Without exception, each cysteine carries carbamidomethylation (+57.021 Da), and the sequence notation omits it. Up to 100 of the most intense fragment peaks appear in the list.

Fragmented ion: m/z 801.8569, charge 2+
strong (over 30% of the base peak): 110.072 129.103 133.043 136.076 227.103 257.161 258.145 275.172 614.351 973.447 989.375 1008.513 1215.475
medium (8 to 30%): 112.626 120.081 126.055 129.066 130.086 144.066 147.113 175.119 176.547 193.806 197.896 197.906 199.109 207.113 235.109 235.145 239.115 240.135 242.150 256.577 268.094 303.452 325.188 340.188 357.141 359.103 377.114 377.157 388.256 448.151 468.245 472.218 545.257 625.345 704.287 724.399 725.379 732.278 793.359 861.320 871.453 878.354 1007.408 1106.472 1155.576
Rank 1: DTCAFHEQPELQK
Certainty: probable
Modifications: only the fixed ones | Theoretical neutral mass: 1601.7144 Da | Error: -9.5 ppm | Cleavages seen: 9 of 12 | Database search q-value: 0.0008 | Measured neutral mass: 1601.699 Da | Cleavage: one end was not made by the enzyme
Identified fragments: y1 147.113, y2 275.172, y3 388.256, y5 614.351, y7 871.453, y8 1008.513, y9 1155.576, b3 377.114, b4 448.151, b6 732.278, b7 861.320, b8 989.375, b10 1215.475, y1-H2O 129.103, y1-NH3 130.086, y2-H2O 257.161, y2-NH3 258.145, y6-H2O 724.399, y6-NH3 725.379, b3-H2O 359.103, a6 704.287, prec-NH3^2 793.359, internal PE-CO 199.109, internal PE 227.103, internal LQ 242.150, internal PEL 340.188, internal QPEL 468.245, imm H 110.072, imm F 120.081, imm C(cam) 133.043

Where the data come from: Sampled organism(s): Homo sapiens. Recorded for this sample: material: sputum. Protease used: trypsin. Instrument for these spectra: Q Exactive HF.